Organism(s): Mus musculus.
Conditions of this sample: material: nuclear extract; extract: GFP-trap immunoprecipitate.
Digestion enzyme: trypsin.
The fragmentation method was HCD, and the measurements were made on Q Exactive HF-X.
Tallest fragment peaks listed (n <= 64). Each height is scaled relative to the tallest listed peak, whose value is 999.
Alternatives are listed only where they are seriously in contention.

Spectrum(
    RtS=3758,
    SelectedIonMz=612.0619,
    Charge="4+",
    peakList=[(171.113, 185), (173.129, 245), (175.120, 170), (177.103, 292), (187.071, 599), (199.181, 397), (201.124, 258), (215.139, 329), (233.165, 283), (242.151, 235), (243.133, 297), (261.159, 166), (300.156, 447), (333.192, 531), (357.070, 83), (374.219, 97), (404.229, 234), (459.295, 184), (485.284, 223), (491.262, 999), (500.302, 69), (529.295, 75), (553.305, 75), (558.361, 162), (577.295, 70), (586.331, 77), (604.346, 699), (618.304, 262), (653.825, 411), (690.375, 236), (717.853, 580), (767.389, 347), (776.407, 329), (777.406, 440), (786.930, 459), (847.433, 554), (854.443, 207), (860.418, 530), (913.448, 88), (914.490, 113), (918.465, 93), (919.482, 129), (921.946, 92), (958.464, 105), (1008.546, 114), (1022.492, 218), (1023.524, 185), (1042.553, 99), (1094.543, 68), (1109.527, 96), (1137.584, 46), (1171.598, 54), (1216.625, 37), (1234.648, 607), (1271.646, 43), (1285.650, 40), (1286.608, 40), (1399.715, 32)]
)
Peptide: GELEQTKDKLEQAQNELSAWK
Est. probability: 90%
PTMs: none
Chemical formula: C105H169N29O38
Explained intensity: 31%
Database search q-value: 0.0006
Source protein: Pre-mRNA-splicing regulator WTAP (Wtap, Q9ER69)
Location: 126-146
Organism: Mus musculus
Interpreted peaks: y_2 = 333.192, y_3 = 404.229, y_4 = 491.262, y_5 = 604.346, y_7 = 847.433, b_2 = 187.071, b_3 = 300.156, b_11 = 1271.646, b_12 = 1399.715, y_5-H2O = 586.331, y_8-NH3 = 958.464, y_11-NH3 = 1286.608